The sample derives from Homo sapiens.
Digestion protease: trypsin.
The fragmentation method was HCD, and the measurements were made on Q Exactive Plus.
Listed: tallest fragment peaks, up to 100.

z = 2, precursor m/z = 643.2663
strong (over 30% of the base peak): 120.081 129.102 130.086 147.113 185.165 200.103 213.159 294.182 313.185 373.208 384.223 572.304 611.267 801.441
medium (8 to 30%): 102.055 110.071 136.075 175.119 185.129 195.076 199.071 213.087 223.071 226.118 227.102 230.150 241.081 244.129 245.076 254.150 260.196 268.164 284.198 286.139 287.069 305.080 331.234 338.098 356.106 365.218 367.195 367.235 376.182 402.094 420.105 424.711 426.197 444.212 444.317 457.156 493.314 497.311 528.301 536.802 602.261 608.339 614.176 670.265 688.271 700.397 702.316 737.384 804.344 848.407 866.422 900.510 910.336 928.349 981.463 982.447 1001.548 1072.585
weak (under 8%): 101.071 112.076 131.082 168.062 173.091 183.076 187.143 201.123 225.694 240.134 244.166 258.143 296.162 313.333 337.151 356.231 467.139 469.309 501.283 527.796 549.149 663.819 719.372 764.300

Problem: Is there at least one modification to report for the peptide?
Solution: Yes, this peptide carries formylation on the N-terminus and oxidation on M2.

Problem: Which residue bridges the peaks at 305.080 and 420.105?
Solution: The two peaks differ by 115.025; this matches aspartate (D), residue mass 115.027.

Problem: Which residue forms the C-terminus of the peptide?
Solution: Lysine, written K.

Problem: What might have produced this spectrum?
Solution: [Formyl]-EM[Oxidation]DEEDKAFK
Confidence: probable

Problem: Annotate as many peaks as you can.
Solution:
| m/z | ion |
|---|---|
| 147.113 | y1 |
| 294.182 | y2 |
| 365.218 | y3 |
| 493.314 | y4 |
| 608.339 | y5 |
| 737.384 | y6 |
| 866.422 | y7 |
| 305.080 | b2 |
| 420.105 | b3 |
| 549.149 | b4 |
| 129.102 | y1-H2O |
| 130.086 | y1-NH3 |
| 296.162 | y5-NH3^2 |
| 719.372 | y6-H2O |
| 848.407 | y7-H2O |
| 424.711 | y7-H2O^2 |
| 241.081 | b2-CH4SO |
| 287.069 | b2-H2O |
| 356.106 | b3-CH4SO |
| 402.094 | b3-H2O |
| 928.349 | b8-CH4SO |
| 611.267 | parent-CH4SO^2 |
| 444.212 | int(EDKA) |
| 102.055 | immonium E |
| 120.081 | immonium F |

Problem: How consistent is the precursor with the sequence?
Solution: The computed m/z is 643.2663; the error is therefore 0.0 ppm.